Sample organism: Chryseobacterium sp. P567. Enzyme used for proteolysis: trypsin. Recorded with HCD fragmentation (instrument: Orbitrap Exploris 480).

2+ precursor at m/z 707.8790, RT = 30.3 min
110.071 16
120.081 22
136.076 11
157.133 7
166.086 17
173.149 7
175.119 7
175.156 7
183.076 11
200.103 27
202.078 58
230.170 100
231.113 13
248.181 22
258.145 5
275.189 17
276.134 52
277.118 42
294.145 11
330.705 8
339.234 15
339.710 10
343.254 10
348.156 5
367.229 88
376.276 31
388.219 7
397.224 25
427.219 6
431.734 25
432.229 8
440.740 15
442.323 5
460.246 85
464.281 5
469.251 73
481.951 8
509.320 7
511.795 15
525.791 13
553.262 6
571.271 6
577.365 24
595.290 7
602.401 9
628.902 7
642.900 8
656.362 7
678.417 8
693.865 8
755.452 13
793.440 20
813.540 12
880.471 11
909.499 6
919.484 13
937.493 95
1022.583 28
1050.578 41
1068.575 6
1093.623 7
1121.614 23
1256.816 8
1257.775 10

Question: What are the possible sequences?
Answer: [+229.1629]-HPLTDSGLAQF [0.99]

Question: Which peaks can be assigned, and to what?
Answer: 166.086 y1, 294.145 y2, 367.229 b1, 464.281 b2, 577.365 b3, 678.417 b4, 793.440 b5, 397.224 b5++, 880.471 b6, 440.740 b6++, 937.493 b7, 469.251 b7++, 1050.578 b8, 525.791 b8++, 1121.614 b9, 276.134 y2-H2O, 277.118 y2-NH3, 348.156 y3-NH3, 388.219 b5-H2O++, 431.734 b6-H2O++, 919.484 b7-H2O, 460.246 b7-H2O++, 339.234 a1, 909.499 a7, 1022.583 a8, 1093.623 a9, 200.103 internal AQ, 258.145 internal SGL, 427.219 internal PLTD, 571.271 internal PLTDSG, 110.071 Imm-H, 120.081 Imm-F, 230.170 intact tag